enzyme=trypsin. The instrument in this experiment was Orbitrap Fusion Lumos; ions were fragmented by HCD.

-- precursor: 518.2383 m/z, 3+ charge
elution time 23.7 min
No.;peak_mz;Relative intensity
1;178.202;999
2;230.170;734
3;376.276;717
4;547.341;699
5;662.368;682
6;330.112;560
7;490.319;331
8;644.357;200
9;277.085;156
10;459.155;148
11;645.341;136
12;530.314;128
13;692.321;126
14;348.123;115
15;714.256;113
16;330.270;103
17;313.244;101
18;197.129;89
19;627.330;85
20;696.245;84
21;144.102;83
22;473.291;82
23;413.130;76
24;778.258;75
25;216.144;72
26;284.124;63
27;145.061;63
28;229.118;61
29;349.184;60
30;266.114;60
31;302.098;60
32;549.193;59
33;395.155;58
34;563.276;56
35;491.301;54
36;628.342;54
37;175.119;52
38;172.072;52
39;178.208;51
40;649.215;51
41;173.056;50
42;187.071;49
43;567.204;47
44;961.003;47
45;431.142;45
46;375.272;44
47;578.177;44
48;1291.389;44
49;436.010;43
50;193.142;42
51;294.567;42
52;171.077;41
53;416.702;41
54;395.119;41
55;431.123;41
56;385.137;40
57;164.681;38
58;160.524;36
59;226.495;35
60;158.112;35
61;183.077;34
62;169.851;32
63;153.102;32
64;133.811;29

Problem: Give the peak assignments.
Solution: 230.170 -> intact tag | 376.276 -> y1 | 547.341 -> y3 | 662.368 -> y4 | 330.112 -> b3-H2O | 490.319 -> y2 | 644.357 -> y4-H2O | 277.085 -> internal M(ox)E | 459.155 -> b4-H2O | 645.341 -> y4-NH3 | 530.314 -> y3-NH3 | 348.123 -> b3 | 714.256 -> b7-CH4SO | 473.291 -> y2-NH3 | 778.258 -> b7 | 284.124 -> b3-CH4SO | 145.061 -> internal DG-CO | 229.118 -> internal ID | 302.098 -> internal EDG | 172.072 -> internal GN | 649.215 -> b6 | 173.056 -> internal DG | 187.071 -> internal GE | 431.142 -> internal EDGE | 183.077 -> b2-H2O

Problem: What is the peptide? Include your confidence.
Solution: EAM(ox)EDGEIDGNK(tmt) (confident, 99%)

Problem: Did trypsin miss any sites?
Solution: No missed cleavages.

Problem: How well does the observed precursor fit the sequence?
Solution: m/z calculated: 518.2381. Resulting error: +0.3 ppm.